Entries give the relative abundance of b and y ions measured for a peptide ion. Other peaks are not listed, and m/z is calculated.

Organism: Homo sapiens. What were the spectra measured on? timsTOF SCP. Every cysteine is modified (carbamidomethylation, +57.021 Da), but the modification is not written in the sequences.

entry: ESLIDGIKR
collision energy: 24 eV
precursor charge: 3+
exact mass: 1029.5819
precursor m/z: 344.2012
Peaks
237.163 [57%](y4++) 294.677 [43%](y5++) 303.214 [44%](y2) 351.219 [62%](y6++) 416.298 [50%](y3)
473.319 [87%](y4) 588.346 [100%](y5) 701.430 [93%](y6)
END

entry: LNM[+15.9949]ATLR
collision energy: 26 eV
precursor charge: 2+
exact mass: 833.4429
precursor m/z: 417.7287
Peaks
288.203 [100%](y2) 389.251 [89%](y3) 460.288 [74%](y4) 607.323 [72%](y5) 721.366 [89%](y6)
END

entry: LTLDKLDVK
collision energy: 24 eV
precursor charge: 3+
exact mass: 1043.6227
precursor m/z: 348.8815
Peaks
246.181 [68%](y2) 359.211 [34%](y6++) 361.208 [64%](y3) 415.753 [100%](y7++) 474.292 [69%](y4)
602.387 [81%](y5) 717.414 [30%](y6) 830.498 [50%](y7)
END